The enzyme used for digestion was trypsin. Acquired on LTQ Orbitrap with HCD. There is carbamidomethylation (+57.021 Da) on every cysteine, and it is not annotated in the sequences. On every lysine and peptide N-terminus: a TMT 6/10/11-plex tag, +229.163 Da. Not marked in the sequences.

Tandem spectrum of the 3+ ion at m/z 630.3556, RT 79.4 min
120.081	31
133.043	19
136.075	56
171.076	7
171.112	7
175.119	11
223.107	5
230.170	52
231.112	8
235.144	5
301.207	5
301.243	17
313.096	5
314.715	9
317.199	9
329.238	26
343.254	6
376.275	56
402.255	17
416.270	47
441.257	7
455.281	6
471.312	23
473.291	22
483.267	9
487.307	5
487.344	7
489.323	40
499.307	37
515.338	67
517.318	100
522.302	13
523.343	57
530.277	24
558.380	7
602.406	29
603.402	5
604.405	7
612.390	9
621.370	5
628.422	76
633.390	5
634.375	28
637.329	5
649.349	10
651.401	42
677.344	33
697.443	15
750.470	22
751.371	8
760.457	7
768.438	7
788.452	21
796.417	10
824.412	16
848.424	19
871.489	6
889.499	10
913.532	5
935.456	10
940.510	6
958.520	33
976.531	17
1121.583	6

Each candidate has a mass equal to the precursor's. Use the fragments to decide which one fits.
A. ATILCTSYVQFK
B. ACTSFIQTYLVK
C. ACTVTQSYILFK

Option A: ATILCTSYVQFK.

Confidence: secure, 99%
Fragment ions: y1 +K at 376.28, y2 +F at 523.34, y3 +Q at 651.40, y4 +V at 750.47, y5 +Y at 913.53, b1 +A at 301.21, b2 +T at 402.26, b3 +I at 515.34, b4 +L at 628.42, b5 +C at 788.45, b6 +T at 889.50, b7 +S at 976.53, y3-H2O at 633.39, y3-NH3 at 634.38, b6-H2O at 871.49, b7-H2O at 958.52, b8-H2O at 1121.58, a3 at 487.34, a5 at 760.46, immonium F at 120.08, immonium C(cam) at 133.04, immonium Y at 136.08, whole tag at 230.17